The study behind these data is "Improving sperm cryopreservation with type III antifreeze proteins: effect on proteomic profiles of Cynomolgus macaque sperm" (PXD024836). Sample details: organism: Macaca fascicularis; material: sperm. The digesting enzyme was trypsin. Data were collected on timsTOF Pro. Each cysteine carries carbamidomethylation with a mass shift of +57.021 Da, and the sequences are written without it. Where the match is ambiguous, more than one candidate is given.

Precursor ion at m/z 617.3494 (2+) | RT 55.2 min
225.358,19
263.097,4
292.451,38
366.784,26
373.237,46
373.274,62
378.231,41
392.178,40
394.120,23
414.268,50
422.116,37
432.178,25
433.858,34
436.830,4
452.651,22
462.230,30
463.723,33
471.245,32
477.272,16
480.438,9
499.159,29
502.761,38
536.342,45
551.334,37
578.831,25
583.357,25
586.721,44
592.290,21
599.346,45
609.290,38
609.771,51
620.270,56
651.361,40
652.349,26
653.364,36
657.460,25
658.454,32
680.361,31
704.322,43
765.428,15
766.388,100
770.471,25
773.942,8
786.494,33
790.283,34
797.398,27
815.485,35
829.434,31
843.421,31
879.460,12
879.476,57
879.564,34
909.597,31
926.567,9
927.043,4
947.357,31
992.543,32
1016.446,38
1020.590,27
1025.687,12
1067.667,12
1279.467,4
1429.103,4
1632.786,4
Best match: QLILDN(+0.98)YILK (99%)
Elemental formula: C58H96N12O17; Calculated monoisotopic mass: 1232.7016 Da; Precursor mass error: -14.1 ppm; Matched intensity: 25%; Measured neutral mass: 1232.684 Da; Stretches of unproven order: Q1-L2, I8-K10
Matched peaks: 373.274 = y3, 392.178 = int N(+0.98)YI, 394.120 = int DN(+0.98)Y, 536.342 = y4, 583.357 = b5, 651.361 = y5, 680.361 = b6-H2O, 766.388 = y6, 843.421 = b7-H2O, 879.476 = y7, 992.543 = y8